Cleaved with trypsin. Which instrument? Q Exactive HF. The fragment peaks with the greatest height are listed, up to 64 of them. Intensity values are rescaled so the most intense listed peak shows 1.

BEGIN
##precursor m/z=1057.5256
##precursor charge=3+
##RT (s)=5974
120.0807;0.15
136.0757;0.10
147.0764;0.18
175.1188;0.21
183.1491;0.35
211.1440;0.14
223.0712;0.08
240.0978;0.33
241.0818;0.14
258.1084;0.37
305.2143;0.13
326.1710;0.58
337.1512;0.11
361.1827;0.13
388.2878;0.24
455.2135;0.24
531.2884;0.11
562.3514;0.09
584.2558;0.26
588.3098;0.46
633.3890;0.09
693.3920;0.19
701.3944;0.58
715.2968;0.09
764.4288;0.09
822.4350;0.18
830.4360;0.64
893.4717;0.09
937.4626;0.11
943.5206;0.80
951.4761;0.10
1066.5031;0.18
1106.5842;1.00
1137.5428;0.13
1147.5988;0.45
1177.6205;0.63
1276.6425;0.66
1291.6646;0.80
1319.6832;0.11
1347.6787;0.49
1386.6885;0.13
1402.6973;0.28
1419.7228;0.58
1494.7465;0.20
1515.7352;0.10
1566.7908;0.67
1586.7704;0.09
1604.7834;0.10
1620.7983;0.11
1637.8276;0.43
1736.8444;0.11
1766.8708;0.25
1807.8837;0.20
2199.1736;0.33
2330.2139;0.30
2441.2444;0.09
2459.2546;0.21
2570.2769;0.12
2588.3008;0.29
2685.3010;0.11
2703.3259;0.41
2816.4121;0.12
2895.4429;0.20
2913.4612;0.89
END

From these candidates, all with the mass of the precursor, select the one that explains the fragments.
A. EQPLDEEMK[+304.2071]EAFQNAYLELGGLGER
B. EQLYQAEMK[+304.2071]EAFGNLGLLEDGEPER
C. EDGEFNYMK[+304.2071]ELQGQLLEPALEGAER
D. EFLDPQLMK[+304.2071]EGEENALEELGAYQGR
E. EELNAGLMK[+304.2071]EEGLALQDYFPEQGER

A, sequence EQPLDEEMK[+304.2071]EAFQNAYLELGGLGER. Counting the matched b and y ions gives 23 for A, 3 for B, 1 for C, 2 for D and 4 for E.

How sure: 0.99
Marked peaks: 120.0807 -> imm F, 136.0757 -> imm Y, 175.1188 -> y1, 183.1491 -> PL-CO internal, 211.1440 -> PL internal, 240.0978 -> b2-H2O, 241.0818 -> b2-NH3, 258.1084 -> b2, 305.2143 -> tag ion, 326.1710 -> PLD internal, 337.1512 -> b3-H2O, 361.1827 -> y3, 455.2135 -> PLDE internal, 531.2884 -> y5, 562.3514 -> K[+304.2071]E internal, 584.2558 -> PLDEE internal, 588.3098 -> y6, 633.3890 -> K[+304.2071]EA internal, 693.3920 -> EMK[+304.2071] internal, 701.3944 -> y7, 715.2968 -> PLDEEM internal, 764.4288 -> MK[+304.2071]EA internal, 822.4350 -> EEMK[+304.2071] internal, 830.4360 -> y8, 943.5206 -> y9, 1106.5842 -> y10, 1177.6205 -> y11, 1291.6646 -> y12, 1386.6885 -> b9-H2O, 1402.6973 -> y13-NH3, 1419.7228 -> y13, 1515.7352 -> b10-H2O, 1566.7908 -> y14, 1586.7704 -> b11-H2O, 1604.7834 -> b11, 1620.7983 -> y15-NH3, 1637.8276 -> y15, 1766.8708 -> y16, 2199.1736 -> y17, 2330.2139 -> y18, 2441.2444 -> y19-H2O, 2459.2546 -> y19, 2570.2769 -> y20-H2O, 2588.3008 -> y20, 2685.3010 -> y21-H2O, 2703.3259 -> y21, 2816.4121 -> y22, 2895.4429 -> y23-H2O, 2913.4612 -> y23